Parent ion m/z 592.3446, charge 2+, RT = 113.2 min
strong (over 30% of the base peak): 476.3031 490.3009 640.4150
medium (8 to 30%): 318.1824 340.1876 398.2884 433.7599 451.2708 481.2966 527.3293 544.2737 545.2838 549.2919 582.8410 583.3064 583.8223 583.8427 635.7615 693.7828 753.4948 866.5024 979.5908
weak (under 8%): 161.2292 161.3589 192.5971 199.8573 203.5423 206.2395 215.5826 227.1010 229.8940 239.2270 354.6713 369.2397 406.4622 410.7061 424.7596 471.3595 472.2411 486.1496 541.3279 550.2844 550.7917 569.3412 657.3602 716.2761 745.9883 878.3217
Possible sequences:
#1 RIKELPELW | 0.99
Calculated monoisotopic mass: 1182.6761 Da
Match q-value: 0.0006
Protein: Cbp/p300-interacting transactivator 2 (CITED2, Q99967)
Residues: 239-247
Organism: Homo sapiens
Observed mass: 1182.675 Da
Identified fragments: 318.18 = y2 | 544.27 = y4 | 657.36 = y5 | 398.29 = b3 | 527.33 = b4 | 640.42 = b5 | 369.24 = b6²⁺ | 866.50 = b7 | 433.76 = b7²⁺ | 979.59 = b8 | 490.30 = b8²⁺ | 424.76 = b7-H2O²⁺ | 481.30 = b8-H2O²⁺ | 227.10 = int PE | 340.19 = int ELP

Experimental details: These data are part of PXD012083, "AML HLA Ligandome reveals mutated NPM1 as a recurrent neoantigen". Biological source: Homo sapiens. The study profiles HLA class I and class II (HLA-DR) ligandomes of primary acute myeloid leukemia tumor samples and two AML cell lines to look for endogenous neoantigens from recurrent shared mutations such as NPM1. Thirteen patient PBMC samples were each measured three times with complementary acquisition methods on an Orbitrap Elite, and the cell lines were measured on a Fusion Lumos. Recorded for this sample: material: peripheral blood mononuclear cells; clinical group: acute myeloid leukemia; extract: HLA-bound peptides (immunoprecipitation). Prep note: protease digestion skipped. Which fragmentation method? CID.